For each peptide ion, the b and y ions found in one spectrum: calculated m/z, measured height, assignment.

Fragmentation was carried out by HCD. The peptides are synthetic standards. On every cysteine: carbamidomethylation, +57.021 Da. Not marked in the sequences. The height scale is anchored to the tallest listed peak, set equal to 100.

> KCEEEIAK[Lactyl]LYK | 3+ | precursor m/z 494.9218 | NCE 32
147.1128 100 y1
289.1329 1 b2
310.1761 30 y2
347.7103 12 y5²⁺
404.2524 3 y6²⁺
418.1755 1 b3
423.2602 23 y3
430.6945 8 b7²⁺
623.3763 31 y4
668.8263 7 b10²⁺
676.2607 1 b5
694.4134 61 y5
807.4974 7 y6
936.5400 2 y7

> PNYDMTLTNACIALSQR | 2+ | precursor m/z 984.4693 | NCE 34
175.1190 45 y1
212.1030 89 b2
303.1775 18 y2
375.1663 29 b3
390.2096 32 y3
490.1932 78 b4
503.2936 15 y4
574.3307 31 y5
621.2337 12 b5
687.4148 15 y6
722.2814 6 b6
835.3655 6 b7
847.4454 29 y7
918.4825 34 y8
1032.5255 56 y9
1133.5731 100 y10
1246.6572 76 y11
1347.7050 73 y12
1478.7454 32 y13
1593.7723 28 y14
1756.8357 16 y15

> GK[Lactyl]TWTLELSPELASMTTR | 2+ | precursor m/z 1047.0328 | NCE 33
175.1190 12 y1
258.1448 23 b2
276.1666 2 y2
359.1925 30 b3
377.2143 4 y3
508.2548 4 y4
545.2719 2 b4
595.2868 10 y5
646.3195 3 b5
666.3239 10 y6
779.4080 14 y7
888.4462 3 b7
908.4506 2 y8
1001.5302 3 b8
1005.5034 84 y9
1092.5354 100 y10
1205.6195 54 y11
1334.6620 55 y12
1447.7461 40 y13
1548.7938 29 y14
1716.8513 2 b15
1734.8730 7 y15
1835.9208 4 y16

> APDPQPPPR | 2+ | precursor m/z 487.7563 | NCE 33
169.0972 11 b2
175.1190 38 y1
233.6423 6 y4²⁺
272.1717 10 y2
284.1241 20 b3
346.1979 30 y6²⁺
369.2245 9 y3
381.1768 2 b4
403.7114 3 y7²⁺
452.2378 6 y8²⁺
466.2773 100 y4
509.2354 5 b5
594.3358 6 y5
691.3886 75 y6
806.4155 18 y7
903.4683 2 y8

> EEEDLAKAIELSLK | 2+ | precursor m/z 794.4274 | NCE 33
147.1128 100 y1
260.1969 32 y2
347.2289 17 y3
460.3130 35 y4
589.3555 45 y5
702.4396 47 y6
773.4767 84 y7
1128.5419 23 b10

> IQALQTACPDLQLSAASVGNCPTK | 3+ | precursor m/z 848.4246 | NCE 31
147.1128 27 y1
242.1499 72 b2
248.1605 6 y2
313.1870 70 b3
345.2133 40 y3
388.1920 1 y7²⁺
426.2711 22 b4
431.7080 3 y8²⁺
502.7451 2 y10²⁺
505.2439 32 y4
554.3297 11 b5
619.2868 18 y5
655.3774 22 b6
676.3083 100 y6
726.4145 15 b7
775.3767 43 y7
829.4143 7 y16²⁺
862.4088 76 y8
886.4451 46 b8
909.4297 2 y17²⁺
933.4459 58 y9
983.4979 3 b9
1004.4830 37 y10
1059.5013 1 y20²⁺
1091.5150 98 y11
1098.5248 30 b10
1151.5619 10 y22²⁺
1204.5990 19 y12
1211.6089 19 b11
1332.6576 7 y13

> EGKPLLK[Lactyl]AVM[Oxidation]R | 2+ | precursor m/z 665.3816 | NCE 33
175.1190 6 y1
187.0713 1 b2
315.1663 5 b3
322.1544 3 y2
403.2336 2 y6²⁺
412.2191 3 b4
421.2228 3 y3
459.7757 1 y7²⁺
492.2599 14 y4
508.3021 32 y8²⁺
525.3031 3 b5
572.3495 7 y9²⁺
600.8603 2 y10²⁺
638.3872 4 b6
692.3760 21 y5
805.4600 23 y6
838.5033 3 b7
909.5404 1 b8
918.5441 12 y7
1015.5969 100 y8